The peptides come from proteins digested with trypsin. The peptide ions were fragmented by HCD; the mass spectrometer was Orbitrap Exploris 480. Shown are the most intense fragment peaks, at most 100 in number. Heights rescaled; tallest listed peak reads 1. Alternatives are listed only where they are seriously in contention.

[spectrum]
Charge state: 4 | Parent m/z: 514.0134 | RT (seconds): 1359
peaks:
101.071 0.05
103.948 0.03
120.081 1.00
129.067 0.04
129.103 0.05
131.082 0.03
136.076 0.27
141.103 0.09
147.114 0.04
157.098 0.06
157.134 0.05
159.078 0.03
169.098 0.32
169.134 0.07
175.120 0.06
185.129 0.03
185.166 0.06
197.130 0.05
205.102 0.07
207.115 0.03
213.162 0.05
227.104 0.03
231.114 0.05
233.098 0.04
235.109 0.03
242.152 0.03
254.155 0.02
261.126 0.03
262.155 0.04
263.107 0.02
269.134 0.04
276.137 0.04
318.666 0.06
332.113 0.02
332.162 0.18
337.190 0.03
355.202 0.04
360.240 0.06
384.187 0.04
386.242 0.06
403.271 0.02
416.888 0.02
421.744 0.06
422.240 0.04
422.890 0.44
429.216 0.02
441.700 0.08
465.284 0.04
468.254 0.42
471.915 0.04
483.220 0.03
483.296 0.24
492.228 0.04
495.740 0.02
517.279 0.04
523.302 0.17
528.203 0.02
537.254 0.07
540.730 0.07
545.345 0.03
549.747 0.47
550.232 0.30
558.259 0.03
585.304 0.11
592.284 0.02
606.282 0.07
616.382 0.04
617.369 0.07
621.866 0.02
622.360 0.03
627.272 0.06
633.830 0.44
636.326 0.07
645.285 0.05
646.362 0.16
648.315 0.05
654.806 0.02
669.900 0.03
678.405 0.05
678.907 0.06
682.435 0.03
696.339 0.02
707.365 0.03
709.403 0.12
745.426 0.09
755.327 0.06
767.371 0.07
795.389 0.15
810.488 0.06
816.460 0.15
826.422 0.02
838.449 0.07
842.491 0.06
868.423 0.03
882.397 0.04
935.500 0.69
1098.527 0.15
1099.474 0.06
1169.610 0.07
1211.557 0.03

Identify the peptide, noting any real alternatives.
RQHDVMDTDLPVYPPAAK
Conf.: very high

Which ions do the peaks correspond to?
* 101.071 = imm. Q
* 129.103 = y1-H2O
* 136.076 = imm. Y
* 147.114 = y1
* 242.152 = y5 2+
* 269.134 = b4 2+
* 318.666 = b5 2+
* 384.187 = b6 2+
* 386.242 = y4
* 421.744 = y8 2+
* 441.700 = b7 2+
* 483.220 = b8-H2O 2+
* 483.296 = y5
* 492.228 = b8 2+
* 537.254 = b4
* 540.730 = b9-H2O 2+
* 549.747 = b9 2+
* 606.282 = b10 2+
* 636.326 = b5
* 646.362 = y6
* 654.806 = b11 2+
* 745.426 = y7
* 767.371 = b6
* 842.491 = y8
* 882.397 = b7
* 1211.557 = b10
Probable second peptide in the scan: GAFPAYPESVYGKR, charge 3, m/z 514.60; its peaks: b2 129.067, y1 175.120, b3 276.137, y3 360.240, y4 523.302, y6 709.403, y7 838.449, y8 935.500, y10 1169.610